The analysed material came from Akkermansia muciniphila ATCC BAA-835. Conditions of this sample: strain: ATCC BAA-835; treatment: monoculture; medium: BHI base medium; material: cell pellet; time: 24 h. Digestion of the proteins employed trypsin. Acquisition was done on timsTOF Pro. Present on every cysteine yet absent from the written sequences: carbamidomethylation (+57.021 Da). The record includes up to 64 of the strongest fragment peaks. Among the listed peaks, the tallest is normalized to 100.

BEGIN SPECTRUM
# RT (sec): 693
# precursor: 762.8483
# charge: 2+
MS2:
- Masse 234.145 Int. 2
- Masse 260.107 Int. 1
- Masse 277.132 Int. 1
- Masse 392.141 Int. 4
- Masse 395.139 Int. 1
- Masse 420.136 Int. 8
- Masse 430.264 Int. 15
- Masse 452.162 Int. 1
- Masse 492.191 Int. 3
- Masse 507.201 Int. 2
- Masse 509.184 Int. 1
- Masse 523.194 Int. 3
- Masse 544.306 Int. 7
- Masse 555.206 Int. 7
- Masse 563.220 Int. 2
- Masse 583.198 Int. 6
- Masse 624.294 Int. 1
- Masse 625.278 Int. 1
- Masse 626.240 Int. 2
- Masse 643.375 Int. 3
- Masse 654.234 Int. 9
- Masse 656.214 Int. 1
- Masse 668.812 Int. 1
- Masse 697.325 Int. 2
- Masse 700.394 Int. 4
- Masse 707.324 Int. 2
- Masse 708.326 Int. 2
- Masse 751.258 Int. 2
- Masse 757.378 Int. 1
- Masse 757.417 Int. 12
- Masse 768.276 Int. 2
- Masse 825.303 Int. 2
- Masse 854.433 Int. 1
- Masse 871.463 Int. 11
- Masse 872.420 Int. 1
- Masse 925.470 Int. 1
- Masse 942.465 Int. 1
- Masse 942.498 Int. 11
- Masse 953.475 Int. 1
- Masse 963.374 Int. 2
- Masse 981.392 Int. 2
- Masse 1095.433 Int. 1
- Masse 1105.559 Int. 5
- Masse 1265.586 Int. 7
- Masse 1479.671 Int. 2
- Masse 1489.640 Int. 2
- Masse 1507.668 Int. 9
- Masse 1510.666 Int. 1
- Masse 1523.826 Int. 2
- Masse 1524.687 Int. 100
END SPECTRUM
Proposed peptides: {"MGACYANGGVNPVSK": "99%"}
Mods: only the fixed ones | Chemical formula: C63H101N19O21S2 | Calculated mass: 1523.6861 Da | Share of listed intensity explained: 85% | Bond coverage: 12 of 14 | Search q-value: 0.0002 | Protein: Glutaminase (glsA, B2UL96) | Species: Akkermansia muciniphila
Fragment ions:
234.145 → y2
430.264 → y4
544.306 → y5
643.375 → y6
700.394 → y7
757.417 → y8
871.463 → y9
942.498 → y10
1105.559 → y11
1265.586 → y12
668.812 → y13^2
697.325 → y14^2
260.107 → b3
420.136 → b4
583.198 → b5
654.234 → b6
768.276 → b7
825.303 → b8
981.392 → b10
1095.433 → b11
854.433 → y9-NH3
925.470 → y10-NH3
624.294 → y12-H2O^2
751.258 → b7-NH3
963.374 → b10-H2O
392.141 → a4
555.206 → a5
626.240 → a6
1524.687 → parent
395.139 → int ACY